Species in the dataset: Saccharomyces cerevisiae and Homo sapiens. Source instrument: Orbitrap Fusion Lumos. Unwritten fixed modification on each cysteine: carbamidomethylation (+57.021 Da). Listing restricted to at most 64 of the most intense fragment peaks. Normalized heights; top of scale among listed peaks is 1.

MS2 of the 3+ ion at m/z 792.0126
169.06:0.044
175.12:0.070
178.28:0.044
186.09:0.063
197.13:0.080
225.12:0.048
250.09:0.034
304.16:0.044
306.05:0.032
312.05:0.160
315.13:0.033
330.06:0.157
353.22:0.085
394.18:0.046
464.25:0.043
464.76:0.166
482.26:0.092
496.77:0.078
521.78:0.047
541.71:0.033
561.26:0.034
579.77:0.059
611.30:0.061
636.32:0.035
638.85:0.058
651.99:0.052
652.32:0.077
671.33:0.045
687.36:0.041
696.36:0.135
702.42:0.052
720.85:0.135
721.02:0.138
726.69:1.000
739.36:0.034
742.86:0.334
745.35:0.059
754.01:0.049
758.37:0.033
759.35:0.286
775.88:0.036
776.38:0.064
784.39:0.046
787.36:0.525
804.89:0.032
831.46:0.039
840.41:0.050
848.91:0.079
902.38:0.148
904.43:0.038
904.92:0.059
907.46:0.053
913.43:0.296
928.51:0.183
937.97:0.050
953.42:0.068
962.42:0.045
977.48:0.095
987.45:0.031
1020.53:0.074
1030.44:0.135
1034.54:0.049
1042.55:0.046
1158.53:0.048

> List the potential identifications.
[Acetyl]-S[Phospho]LKEEQVS[Phospho]IKQDPEQEER
Reliability: very strong
Lower-ranked matches: n/a

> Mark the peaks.
y6 = 787.36; y15-H3PO4^2 = 913.43; precursor-H3PO4^3 = 759.35; y7 = 902.38; y8 = 1030.44; y16-H3PO4^2 = 977.48; b4-H3PO4 = 482.26; b3-H3PO4 = 353.22; y14-H3PO4^2 = 848.91; y1 = 175.12; y15-H2O^2 = 953.42; b5-H3PO4 = 611.30; y9^2 = 579.77; b12-H3PO4^2 = 745.35; b2-H3PO4 = 225.12; y9 = 1158.53; y13-H3PO4^2 = 784.39; y6^2 = 394.18; y15^2 = 962.42; y2 = 304.16; y10^2 = 636.32; y4 = 561.26; b6-H3PO4 = 739.36